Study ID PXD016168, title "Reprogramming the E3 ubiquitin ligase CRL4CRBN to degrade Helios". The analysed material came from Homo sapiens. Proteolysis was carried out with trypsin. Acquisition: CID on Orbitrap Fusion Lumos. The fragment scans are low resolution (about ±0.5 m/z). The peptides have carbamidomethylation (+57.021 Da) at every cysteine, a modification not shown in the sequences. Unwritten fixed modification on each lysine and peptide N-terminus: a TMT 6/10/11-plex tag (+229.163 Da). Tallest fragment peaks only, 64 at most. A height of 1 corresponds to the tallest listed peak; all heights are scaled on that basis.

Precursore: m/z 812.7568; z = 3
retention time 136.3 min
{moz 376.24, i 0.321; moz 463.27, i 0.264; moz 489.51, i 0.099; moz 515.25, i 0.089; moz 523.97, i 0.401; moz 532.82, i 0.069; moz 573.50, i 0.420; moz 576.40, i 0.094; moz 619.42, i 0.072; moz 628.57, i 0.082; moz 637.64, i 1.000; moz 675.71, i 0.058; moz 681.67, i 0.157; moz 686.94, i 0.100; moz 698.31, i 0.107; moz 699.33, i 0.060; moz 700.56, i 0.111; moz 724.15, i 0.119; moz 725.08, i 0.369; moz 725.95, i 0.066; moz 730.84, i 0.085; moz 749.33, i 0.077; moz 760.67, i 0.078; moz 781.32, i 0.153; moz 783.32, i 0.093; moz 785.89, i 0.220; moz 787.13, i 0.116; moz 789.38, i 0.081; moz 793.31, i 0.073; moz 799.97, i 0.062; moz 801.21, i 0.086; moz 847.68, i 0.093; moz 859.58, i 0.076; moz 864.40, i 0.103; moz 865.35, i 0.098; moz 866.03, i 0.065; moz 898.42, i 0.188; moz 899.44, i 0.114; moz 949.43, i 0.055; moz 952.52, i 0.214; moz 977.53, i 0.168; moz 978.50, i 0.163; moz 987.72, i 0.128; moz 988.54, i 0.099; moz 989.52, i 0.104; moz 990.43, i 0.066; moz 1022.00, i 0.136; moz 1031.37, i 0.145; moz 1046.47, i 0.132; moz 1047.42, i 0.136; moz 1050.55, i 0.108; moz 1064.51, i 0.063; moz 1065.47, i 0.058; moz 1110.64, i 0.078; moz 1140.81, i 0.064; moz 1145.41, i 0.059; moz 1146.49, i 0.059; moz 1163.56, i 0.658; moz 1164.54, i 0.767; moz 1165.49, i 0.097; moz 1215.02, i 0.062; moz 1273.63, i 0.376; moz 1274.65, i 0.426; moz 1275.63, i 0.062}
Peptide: EDFQDISVPVQEDELSK - almost certain
PTMs: only the fixed ones; Chemical formula: C101[13C]8H172N22[15N]2O38; Calculated mass: 2435.2473 Da; Error: +0.5 ppm; Share of listed intensity explained: 42%
Matched peaks: y9²⁺ (637.64) | b8 (1163.56) | b8-H2O²⁺ (573.50) | y9 (1273.63) | y1 (376.24) | y2 (463.27) | b6 (977.53) | b16-H2O²⁺ (1022.00) | b7-NH3 (1047.42) | b7-H2O (1046.47) | b15²⁺ (987.72) | b5 (864.40) | y10²⁺ (686.94) | y3 (576.40) | y11²⁺ (730.84) | b4 (749.33) | b7 (1064.51) | b12-H2O²⁺ (799.97)